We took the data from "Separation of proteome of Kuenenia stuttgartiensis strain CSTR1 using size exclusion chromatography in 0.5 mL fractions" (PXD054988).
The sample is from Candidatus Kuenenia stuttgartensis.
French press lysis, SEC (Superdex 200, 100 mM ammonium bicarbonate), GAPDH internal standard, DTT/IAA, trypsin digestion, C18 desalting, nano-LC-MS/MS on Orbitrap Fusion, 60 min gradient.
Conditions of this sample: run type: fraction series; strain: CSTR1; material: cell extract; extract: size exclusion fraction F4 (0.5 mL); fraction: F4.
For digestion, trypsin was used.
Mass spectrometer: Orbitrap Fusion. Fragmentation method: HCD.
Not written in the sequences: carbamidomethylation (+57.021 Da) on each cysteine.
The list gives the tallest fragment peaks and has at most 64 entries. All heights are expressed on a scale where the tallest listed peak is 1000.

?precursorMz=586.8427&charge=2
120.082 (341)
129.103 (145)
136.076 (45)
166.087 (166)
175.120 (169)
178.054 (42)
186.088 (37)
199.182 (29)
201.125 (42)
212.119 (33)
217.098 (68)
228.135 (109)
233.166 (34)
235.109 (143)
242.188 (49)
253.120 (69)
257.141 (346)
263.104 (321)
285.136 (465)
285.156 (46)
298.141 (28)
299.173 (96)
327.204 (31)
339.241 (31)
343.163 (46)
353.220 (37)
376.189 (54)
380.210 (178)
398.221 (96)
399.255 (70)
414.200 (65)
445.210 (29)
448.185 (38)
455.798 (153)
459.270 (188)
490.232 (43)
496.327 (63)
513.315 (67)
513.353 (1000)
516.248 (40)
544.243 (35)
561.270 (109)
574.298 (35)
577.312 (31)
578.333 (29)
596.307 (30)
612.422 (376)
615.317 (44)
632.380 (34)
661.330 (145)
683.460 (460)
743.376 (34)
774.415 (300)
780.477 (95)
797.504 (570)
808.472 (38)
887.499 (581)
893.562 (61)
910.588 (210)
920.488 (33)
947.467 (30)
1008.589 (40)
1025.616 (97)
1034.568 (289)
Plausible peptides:
1. FDLNAVPIKR, 0.99
Chemical formula: C54H89N15O14; Calculated mass: 1171.6713 Da; Precursor error: -0.4 ppm; Matched intensity: 57%; Bond coverage: 7 of 9; From protein: Large ribosomal subunit protein uL15 (rplO, Q1Q158); Protein's organism: Kuenenia stuttgartiensis; Termini: one end was not made by the enzyme; Order taken from the database: P7-K9
Fragment assignments:
- imm(F), 120.082
- y1, 175.120
- internal-NA, 186.088
- internal-LN, 228.135
- a2, 235.109
- internal-IK, 242.188
- b2, 263.104
- internal-NAV, 285.156
- internal-LNA, 299.173
- internal-PIK, 339.241
- internal-DLN, 343.163
- b3, 376.189
- y7^2+, 399.255
- internal-DLNA, 414.200
- y8^2+, 455.798
- b4, 490.232
- y4-NH3, 496.327
- y9^2+, 513.315
- y4, 513.353
- b5-NH3, 544.243
- b5, 561.270
- p-NH3^2+, 578.333
- y5, 612.422
- y6, 683.460
- y7-NH3, 780.477
- y7, 797.504
- y8-NH3, 893.562
- y8, 910.588
- y9-NH3, 1008.589
- y9, 1025.616